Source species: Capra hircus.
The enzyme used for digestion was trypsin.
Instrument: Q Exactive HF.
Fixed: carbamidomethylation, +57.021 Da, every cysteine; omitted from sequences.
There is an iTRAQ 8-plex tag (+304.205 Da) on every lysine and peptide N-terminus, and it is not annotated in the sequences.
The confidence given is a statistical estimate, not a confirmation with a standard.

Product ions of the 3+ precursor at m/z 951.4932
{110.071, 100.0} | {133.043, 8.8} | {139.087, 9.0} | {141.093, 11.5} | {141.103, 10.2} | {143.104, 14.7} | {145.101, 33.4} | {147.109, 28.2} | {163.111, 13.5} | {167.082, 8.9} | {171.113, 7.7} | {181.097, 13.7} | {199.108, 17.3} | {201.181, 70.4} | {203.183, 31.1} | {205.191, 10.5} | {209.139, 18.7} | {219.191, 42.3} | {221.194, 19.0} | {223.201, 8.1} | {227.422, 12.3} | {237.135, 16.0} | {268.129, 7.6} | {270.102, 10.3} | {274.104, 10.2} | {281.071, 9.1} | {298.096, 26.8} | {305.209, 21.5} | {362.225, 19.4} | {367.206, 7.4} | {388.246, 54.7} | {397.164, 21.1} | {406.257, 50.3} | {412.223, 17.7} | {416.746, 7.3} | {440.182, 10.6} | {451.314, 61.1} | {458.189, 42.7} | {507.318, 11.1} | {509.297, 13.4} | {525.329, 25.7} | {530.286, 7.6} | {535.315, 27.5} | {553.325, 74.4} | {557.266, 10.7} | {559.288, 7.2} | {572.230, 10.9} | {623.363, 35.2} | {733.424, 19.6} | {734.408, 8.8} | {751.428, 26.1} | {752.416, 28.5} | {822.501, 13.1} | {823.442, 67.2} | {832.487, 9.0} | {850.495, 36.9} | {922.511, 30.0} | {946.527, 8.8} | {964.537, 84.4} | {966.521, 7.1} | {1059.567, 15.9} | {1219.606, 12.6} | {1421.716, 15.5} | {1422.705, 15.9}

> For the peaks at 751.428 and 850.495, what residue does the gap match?
A difference of 99.067 is observed; it matches valine (V), residue mass 99.068.

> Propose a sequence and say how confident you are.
{"TFPTVNPSTGDVICHVAEGDK": 0.99}

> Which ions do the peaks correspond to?
y1+ (451.314) | y3+ (623.363) | y5+ (823.442) | y5++ (412.223) | y6+ (922.511) | y7+ (1059.567) | y7++ (530.286) | y8+ (1219.606) | b1+ (406.257) | b2+ (553.325) | b4+ (751.428) | b5+ (850.495) | b6+ (964.537) | b11+ (1421.716) | b2-H2O+ (535.315) | b4-H2O+ (733.424) | b5-H2O+ (832.487) | b6-H2O+ (946.527) | a2+ (525.329) | a5+ (822.501) | int. VA (171.113) | int. PT-H2O (181.097) | int. PT (199.108) | int. HV-CO (209.139) | int. HV (237.135) | int. CH-CO (270.102) | int. TGD (274.104) | int. CH (298.096) | int. CHV (397.164) | int. PSTGD (458.189) | immonium H (110.071) | immonium C(cam) (133.043) | whole tag (305.209)

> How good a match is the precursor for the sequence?
Taking 951.4951 as the calculated m/z, the error equals -2.0 ppm.

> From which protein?
aldehyde dehydrogenase (NAD(+)) (ALDH2, A0A8C2RNY7), residues 56 to 76.

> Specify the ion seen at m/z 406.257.
The m/z 406.257 peak is b1+, meaning the first residue (T), charge 1+.